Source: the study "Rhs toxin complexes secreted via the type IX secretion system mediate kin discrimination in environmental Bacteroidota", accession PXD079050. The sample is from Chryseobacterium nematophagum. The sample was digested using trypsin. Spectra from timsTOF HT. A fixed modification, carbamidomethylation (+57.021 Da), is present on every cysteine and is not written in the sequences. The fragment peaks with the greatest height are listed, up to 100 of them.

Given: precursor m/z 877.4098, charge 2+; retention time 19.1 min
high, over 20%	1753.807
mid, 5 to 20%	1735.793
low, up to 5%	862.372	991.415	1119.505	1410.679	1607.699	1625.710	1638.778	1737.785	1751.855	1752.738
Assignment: DLDKYKEGEYNDHK (probable)
Mods: none; Elemental formula: C76H112N20O28; Error: +5.4 ppm; Intensity explained: 89%; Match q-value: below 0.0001; Stretches of unproven order: L2-D3, K4-Y5, G8-H13
Fragment assignments:
- y7, 862.37
- y8, 991.42
- y9, 1119.51
- y11, 1410.68
- b13, 1607.70
- y13, 1638.78
- precursor, 1753.81